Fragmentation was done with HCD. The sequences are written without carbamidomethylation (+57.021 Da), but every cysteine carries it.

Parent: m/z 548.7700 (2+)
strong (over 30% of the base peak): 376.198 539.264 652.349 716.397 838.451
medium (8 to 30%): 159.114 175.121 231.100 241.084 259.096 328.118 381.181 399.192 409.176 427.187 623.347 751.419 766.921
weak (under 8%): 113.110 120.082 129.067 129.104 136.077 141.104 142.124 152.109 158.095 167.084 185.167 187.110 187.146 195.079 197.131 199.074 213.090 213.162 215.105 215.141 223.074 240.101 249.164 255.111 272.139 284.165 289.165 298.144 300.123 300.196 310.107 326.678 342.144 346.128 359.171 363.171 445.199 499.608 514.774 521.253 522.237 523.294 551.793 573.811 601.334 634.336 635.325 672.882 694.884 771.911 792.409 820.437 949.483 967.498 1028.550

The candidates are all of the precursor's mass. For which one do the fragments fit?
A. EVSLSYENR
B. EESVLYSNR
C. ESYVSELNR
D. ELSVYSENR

Answer: B
Matching b and y ions: 3 for A, 12 for B, 3 for C and 3 for D.

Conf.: 0.99
Fragment ions:
136.077 → Y immonium
158.095 → y1-NH3
159.114 → SV-CO internal
175.121 → y1
185.167 → VL-CO internal
187.110 → SV internal
213.162 → VL internal
231.100 → a2
241.084 → b2-H2O
259.096 → b2
272.139 → y2-NH3
289.165 → y2
300.196 → SVL internal
326.678 → y5++
328.118 → b3-H2O
346.128 → b3
359.171 → y3-NH3
376.198 → y3
427.187 → b4-H2O
445.199 → b4
521.253 → y4-H2O
522.237 → y4-NH3
539.264 → y4
634.336 → y5-H2O
635.325 → y5-NH3
652.349 → y5
751.419 → y6
820.437 → y7-H2O
838.451 → y7
949.483 → y8-H2O
967.498 → y8